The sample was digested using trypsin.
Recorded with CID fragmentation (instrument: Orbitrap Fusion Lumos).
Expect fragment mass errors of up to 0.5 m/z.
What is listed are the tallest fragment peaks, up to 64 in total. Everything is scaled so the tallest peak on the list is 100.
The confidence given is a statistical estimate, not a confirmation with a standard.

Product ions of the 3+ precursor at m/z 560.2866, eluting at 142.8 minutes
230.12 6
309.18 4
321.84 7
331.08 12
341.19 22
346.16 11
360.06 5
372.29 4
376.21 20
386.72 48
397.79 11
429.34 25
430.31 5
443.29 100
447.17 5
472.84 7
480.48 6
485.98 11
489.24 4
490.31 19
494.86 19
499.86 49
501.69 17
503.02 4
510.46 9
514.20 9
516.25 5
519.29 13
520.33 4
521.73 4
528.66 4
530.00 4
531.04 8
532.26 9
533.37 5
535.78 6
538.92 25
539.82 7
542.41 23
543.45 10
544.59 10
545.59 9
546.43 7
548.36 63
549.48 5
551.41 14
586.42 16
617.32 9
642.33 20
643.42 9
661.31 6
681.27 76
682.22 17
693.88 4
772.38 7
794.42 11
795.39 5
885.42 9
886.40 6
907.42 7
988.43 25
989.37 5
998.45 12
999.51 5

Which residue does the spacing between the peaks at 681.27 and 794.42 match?
They sit 113.15 apart, and that matches leucine or isoleucine (L/I) (residue mass 113.08).

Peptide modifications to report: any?
Yes: a TMT 6/10/11-plex tag on the N-terminus and oxidation on M8.

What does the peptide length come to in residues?
The peptide is 11 residues long.

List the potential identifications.
(tmt)-FHEEILPM(ox)FDR
Estimated probability: 98%
Runners-up: nothing close

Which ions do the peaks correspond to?
y_5: 681.27
y_5^2: 341.19
y_6 +L: 794.42
y_6^2: 397.79
y_7 +I: 907.42
b_2 +(tmt)-FH: 514.20
b_4 +EE: 772.38
b_4^2: 386.72
b_5 +I: 885.42
b_5^2: 443.29
b_6 +L: 998.45
b_6^2: 499.86
b_7^2 +P: 548.36
y_5 isotope: 682.22
y_6 isotope: 795.39
b_5 isotope: 886.40
b_6 isotope: 999.51

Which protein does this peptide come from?
Rod cGMP-specific 3',5'-cyclic phosphodiesterase subunit beta (Pde6b, P23440), residues 789 to 799.

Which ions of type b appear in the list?
b2, b4, b5, b6 and b7.